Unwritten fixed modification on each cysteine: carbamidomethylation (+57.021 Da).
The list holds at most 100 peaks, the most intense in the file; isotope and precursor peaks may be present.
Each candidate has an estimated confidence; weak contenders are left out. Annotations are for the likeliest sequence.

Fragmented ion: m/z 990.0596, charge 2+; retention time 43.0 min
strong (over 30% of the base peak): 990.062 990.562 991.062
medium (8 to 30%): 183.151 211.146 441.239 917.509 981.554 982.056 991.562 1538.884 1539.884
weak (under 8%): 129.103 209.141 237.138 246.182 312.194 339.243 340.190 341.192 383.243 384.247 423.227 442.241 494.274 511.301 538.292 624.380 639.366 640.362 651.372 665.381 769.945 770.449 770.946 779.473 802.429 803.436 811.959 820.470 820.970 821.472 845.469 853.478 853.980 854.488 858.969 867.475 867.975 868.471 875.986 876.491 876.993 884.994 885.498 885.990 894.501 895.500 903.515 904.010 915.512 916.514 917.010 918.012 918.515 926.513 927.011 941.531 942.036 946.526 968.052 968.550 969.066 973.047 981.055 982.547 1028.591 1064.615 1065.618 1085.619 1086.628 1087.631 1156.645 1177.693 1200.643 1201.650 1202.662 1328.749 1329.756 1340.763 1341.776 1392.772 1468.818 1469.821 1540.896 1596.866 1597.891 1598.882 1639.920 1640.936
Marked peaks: 129.103: y1-H2O, 183.151: a2, 209.141: HV-CO internal, 211.146: b2, 237.138: HV internal, 246.182: y2, 312.194: a3, 339.243: PIK internal, 340.190: b3, 341.192: b3 13C, 383.243: y3, 384.247: y3 13C, 423.227: b4-H2O, 441.239: b4, 442.241: b4 13C, 494.274: y4-NH3, 511.301: y4, 538.292: b5, 624.380: PIKDGI internal, 639.366: y5, 651.372: b6, 769.945: y13^2+, 770.449: y13^2+ 13C, 770.946: y13^2+ 13C2, 779.473: b7, 802.429: y6, 803.436: y6 13C, 811.959: y14-NH3^2+, 820.470: y14^2+, 820.970: y14^2+ 13C, 821.472: y14^2+ 13C2, 858.969: b15-NH3^2+, 867.475: b15^2+, 867.975: b15^2+ 13C, 868.471: b15^2+ 13C2, 875.986: y15-H2O^2+, 876.491: b8-H2O, 884.994: y15^2+, 885.498: y15^2+ 13C, 894.501: b8, 895.500: b8 13C, 915.512: y7, 916.514: y7 13C, 917.010: b16^2+, 917.509: b16^2+ 13C, 918.012: b16^2+ 13C2, 918.515: b16^2+ 13C3, 941.531: y16^2+, 942.036: y16^2+ 13C, 981.055: prec-H2O^2+, 981.554: prec-NH3^2+, 982.056: prec-NH3^2+ 13C, 990.062: prec^2+, 990.562: prec^2+ 13C, 991.062: prec^2+ 13C2, 991.562: prec^2+ 13C3, 1028.591: y8, 1064.615: b10, 1065.618: b10 13C, 1085.619: y9, 1086.628: y9 13C, 1087.631: y9 13C2, 1177.693: b11, 1200.643: y10, 1201.650: y10 13C, 1202.662: y10 13C2, 1328.749: y11, 1329.756: y11 13C, 1340.763: b12, 1341.776: b12 13C, 1468.818: b13, 1469.821: b13 13C, 1538.884: y13, 1539.884: y13 13C, 1540.896: y13 13C2, 1596.866: b14, 1639.920: y14, 1640.936: y14 13C
Proposed peptide: PLETPIKDGILYQQHVK (confident)
Formula: C91H147N23O26; Calculated mass: 1978.0888 Da; Precursor error: +8.0 ppm; Matched intensity: 94%; Bond coverage: 16 of 16; Taxon: Homo sapiens; Order taken from the database: none

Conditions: Organism: Homo sapiens. MS/MS fragmentation: HCD.